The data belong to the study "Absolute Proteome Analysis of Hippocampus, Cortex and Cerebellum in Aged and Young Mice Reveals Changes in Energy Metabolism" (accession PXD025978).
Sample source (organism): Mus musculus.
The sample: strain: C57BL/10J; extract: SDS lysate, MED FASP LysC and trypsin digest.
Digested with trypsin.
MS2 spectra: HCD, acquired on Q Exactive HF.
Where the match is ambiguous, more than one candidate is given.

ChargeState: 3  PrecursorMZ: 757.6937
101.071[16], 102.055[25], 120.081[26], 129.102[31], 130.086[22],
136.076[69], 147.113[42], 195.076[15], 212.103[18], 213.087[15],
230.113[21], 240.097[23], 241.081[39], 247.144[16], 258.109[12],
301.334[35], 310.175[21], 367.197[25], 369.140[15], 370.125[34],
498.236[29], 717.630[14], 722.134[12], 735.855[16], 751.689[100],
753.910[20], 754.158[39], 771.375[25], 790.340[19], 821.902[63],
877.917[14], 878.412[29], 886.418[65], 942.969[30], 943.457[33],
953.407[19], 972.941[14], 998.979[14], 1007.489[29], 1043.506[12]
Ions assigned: 147.11 -> y1 +K, 310.18 -> y2 +Y, 367.20 -> y3 +G, 498.24 -> y4 +M, 790.34 -> y6 +YE, 953.41 -> y7 +Y, 735.86 -> y11²⁺, 771.38 -> y12²⁺ +A, 821.90 -> y13²⁺ +T, 886.42 -> y14²⁺ +E, 942.97 -> y15²⁺ +L, 1007.49 -> y16²⁺ +E, 258.11 -> b2 +QE, 129.10 -> y1-H2O, 130.09 -> y1-NH3, 877.92 -> y14-NH3²⁺, 998.98 -> y16-NH3²⁺, 240.10 -> b2-H2O, 241.08 -> b2-NH3, 369.14 -> b3-H2O, 370.13 -> b3-NH3, 878.41 -> b14-H2O²⁺, 972.94 -> b16-NH3²⁺, 101.07 -> a1, 230.11 -> a2, 751.69 -> parent-H2O³⁺, 102.06 -> imm E, 120.08 -> imm F, 136.08 -> imm Y
Match: QEELETATRFLYYEMGYK - 99%
Modifications: none; Monoisotopic mass: 2270.0565 Da; Error: +1.2 ppm; Cleavages seen: 12 of 17; Precursor neutral mass: 2270.059 Da